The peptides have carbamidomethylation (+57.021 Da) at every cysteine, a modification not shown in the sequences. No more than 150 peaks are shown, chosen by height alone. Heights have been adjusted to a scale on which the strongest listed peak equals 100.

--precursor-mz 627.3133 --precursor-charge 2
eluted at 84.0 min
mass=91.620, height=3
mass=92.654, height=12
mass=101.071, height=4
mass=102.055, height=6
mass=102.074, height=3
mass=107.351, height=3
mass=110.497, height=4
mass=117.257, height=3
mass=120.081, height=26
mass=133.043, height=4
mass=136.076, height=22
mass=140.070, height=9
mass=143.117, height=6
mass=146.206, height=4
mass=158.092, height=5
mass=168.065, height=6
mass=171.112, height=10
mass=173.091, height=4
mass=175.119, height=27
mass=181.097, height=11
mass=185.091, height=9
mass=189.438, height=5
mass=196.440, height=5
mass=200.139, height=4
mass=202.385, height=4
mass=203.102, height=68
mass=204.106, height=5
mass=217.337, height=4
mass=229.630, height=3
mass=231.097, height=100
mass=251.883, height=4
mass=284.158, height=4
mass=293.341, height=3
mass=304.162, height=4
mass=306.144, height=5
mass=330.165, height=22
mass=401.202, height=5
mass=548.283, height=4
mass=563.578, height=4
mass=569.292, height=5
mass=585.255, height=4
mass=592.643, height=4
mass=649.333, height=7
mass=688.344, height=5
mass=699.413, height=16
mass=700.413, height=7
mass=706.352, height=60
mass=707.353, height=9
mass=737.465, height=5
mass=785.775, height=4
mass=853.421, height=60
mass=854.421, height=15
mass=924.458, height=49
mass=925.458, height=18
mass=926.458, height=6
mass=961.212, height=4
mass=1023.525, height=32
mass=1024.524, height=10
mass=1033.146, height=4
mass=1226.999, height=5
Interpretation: TEVAFGTMLER
Certainty: almost certain, 99%
Modifications: none; Calculated mass: 1252.6122 Da; Matched intensity: 65%; From protein: Complement C1q-like protein 4 (LOC115589657, A0A671VTN4); Species: Sparus aurata; Precursor neutral mass: 1252.612 Da
Fragment matches: 102.055 imm(E); 120.081 imm(F); 143.117 VA-CO internal; 158.092 y1-NH3; 171.112 VA internal; 175.119 y1; 203.102 a2; 204.106 a2 isotope; 231.097 b2; 304.162 y2; 306.144 FGT internal; 330.165 b3; 401.202 b4; 548.283 y4; 649.333 y5; 688.344 y6-H2O; 853.421 y7; 854.421 y7 isotope; 924.458 y8; 925.458 y8 isotope; 926.458 y8 2nd isotope; 1023.525 y9; 1024.524 y9 isotope

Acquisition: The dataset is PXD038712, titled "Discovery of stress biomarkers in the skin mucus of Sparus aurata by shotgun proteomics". Species: Sparus aurata. Digest: trypsin. The measurements were made on Q Exactive.